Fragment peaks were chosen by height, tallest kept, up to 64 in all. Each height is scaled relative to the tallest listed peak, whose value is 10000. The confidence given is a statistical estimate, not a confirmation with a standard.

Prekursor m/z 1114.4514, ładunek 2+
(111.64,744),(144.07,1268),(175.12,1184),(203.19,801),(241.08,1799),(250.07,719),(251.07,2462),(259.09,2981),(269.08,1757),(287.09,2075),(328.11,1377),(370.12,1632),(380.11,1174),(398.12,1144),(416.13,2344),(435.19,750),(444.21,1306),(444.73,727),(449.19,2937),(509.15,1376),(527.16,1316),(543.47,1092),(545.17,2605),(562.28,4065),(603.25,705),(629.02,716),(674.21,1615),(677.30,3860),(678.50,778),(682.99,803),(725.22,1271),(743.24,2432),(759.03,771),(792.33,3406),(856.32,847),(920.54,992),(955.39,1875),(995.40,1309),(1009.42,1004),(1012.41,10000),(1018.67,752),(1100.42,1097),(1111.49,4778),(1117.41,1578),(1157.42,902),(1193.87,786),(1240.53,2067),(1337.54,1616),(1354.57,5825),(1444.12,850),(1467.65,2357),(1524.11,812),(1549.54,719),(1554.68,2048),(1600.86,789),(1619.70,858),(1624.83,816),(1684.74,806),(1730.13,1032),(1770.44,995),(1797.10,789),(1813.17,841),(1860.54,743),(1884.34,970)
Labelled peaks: 175.12 -> y1, 449.19 -> y4, 562.28 -> y5, 677.30 -> y6, 792.33 -> y7, 955.39 -> y8, 1012.41 -> y9, 1111.49 -> y10, 1240.53 -> y11, 1354.57 -> y12, 1467.65 -> y13, 1554.68 -> y14, 287.09 -> b2, 416.13 -> b3, 545.17 -> b4, 674.21 -> b5, 1117.41 -> b9, 1337.54 -> y12-17, 269.08 -> b2-18, 398.12 -> b3-18, 527.16 -> b4-18, 743.24 -> b6-18, 856.32 -> b7-18, 144.07 -> a1, 259.09 -> a2, 435.19 -> VGYD internal, 444.21 -> ESLN internal
Plausible peptides:
#1 [Acetyl]-EDEEESLNEVGYDDIGGC[Carbamidomethyl]R (prob. 99%)
Elemental formula: C89H134N24O41S
Share of listed intensity explained: 66%
Bonds covered: 15 of 18
Organism: Homo sapiens
Precursor neutral mass: 2226.888 Da
Stretches of unproven order: E1-D2, G16-C18

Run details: The biological material was derived from Homo sapiens. The proteins had been digested by trypsin. These are HCD spectra.